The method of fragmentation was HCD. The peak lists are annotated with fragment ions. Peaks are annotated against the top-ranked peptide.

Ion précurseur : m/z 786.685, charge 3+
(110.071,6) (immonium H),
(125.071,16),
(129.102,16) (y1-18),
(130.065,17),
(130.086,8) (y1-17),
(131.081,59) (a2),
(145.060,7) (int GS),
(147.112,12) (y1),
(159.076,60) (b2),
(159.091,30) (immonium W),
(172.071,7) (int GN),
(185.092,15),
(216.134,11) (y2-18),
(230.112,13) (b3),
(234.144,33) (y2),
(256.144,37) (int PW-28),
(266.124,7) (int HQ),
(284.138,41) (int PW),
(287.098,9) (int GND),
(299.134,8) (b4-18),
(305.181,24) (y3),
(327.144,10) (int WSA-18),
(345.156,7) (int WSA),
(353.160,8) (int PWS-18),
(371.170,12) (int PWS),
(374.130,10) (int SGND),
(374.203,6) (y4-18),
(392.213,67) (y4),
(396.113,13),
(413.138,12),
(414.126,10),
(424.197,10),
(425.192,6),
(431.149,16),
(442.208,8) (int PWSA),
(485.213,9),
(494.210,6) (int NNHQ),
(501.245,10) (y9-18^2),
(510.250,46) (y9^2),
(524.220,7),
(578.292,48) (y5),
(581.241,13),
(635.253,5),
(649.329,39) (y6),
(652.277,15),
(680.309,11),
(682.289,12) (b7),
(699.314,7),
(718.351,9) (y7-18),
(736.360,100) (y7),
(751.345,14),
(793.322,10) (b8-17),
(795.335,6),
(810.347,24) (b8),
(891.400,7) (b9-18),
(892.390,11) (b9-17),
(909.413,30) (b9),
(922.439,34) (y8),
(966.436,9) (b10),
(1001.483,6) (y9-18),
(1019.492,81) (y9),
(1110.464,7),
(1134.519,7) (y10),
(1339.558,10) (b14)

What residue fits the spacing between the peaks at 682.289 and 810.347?
The gap equals 128.058 and corresponds to glutamine (Q), which has a residue mass of 128.059.

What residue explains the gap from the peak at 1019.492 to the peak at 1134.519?
Spacing 115.027 -> aspartate (D), residue mass 115.027.

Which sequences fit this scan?
SAASNNHQVGSGNDPWSAWSASK (confidence 99%)